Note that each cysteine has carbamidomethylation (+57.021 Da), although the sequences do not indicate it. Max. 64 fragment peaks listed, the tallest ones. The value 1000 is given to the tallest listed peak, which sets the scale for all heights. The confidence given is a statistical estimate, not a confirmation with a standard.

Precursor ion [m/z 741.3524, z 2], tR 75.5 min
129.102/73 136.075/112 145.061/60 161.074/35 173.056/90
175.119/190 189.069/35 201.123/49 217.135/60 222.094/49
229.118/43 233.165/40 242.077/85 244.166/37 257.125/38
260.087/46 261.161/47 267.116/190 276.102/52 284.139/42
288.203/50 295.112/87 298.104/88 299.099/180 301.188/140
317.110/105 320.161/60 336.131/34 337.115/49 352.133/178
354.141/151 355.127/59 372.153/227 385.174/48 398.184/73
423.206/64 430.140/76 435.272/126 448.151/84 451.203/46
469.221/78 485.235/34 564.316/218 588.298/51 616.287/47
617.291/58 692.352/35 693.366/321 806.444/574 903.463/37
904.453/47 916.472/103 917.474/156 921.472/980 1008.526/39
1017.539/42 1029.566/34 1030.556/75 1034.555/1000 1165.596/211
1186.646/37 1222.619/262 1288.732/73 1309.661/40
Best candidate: DGSGMLDLEEFLR 99%
PTMs: none
Molecular formula: C63H100N16O23S
Calculated mass: 1480.6868 Da
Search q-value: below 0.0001
From protein: Calcyphosin (CAPS, A0A6J2CA09)
Measured neutral mass: 1480.690 Da
Ions assigned:
145.06	a(2)
161.07	internal GM-CO
173.06	b(2)
175.12	y(1)
189.07	internal GM
201.12	internal LD-CO
229.12	internal LD
233.17	internal FL-CO
242.08	b(3)-H2O
260.09	b(3)
261.16	internal FL
276.10	internal SGM
288.20	y(2)
299.10	b(4)-H2O
317.11	b(4)
430.14	b(5)-H2O
435.27	y(3)
448.15	b(5)
564.32	y(4)
806.44	y(6)
903.46	y(7)-H2O
921.47	y(7)
1034.56	y(8)
1165.60	y(9)
1222.62	y(10)
1309.66	y(11)
Probable second peptide in the scan: MYGVLPWNAFPGK (2+, m/z 740.38): b(2) 295.11, y(3) 301.19, b(3) 352.13, b(4) 451.20, y(8) 916.47

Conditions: The specimen is from Zalophus californianus. Experimental condition: material: cerebrospinal fluid; setting: stranded animals in rehabilitation, collected post-mortem. Cleavage enzyme: trypsin. Acquisition instrument: Orbitrap Fusion Lumos.